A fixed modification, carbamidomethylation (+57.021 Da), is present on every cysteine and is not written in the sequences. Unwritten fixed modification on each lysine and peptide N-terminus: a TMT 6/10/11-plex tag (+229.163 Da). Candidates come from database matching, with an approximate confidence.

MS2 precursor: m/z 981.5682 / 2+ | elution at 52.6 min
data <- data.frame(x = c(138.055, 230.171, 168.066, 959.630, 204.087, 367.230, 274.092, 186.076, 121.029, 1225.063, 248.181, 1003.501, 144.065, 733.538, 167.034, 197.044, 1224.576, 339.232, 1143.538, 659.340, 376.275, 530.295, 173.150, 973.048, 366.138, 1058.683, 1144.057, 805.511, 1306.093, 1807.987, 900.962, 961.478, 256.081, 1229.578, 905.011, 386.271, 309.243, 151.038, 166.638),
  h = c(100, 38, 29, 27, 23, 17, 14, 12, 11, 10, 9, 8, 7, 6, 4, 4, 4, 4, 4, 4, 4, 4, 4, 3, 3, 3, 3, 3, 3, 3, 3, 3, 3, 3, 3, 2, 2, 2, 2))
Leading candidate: HYEGSTVPEKK
Certainty: confident, 99%
Calculated monoisotopic mass: 1961.1191 Da | Mass error: +1.4 ppm | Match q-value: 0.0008 | Residues the ladder does not order: G4-T6, P8-E9
Fragment assignments: 230.171: tag ion, 959.630: y4, 367.230: b1, 1003.501: b7, 733.538: y2, 339.232: a1, 659.340: b3, 376.275: y1, 530.295: b2, 973.048: prec-NH3^2+, 1058.683: y5, 1229.578: b9

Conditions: This sample is of Felis catus origin. Sample details: material: serum. Protein digestion was performed with trypsin. Instrument for these spectra: Q Exactive.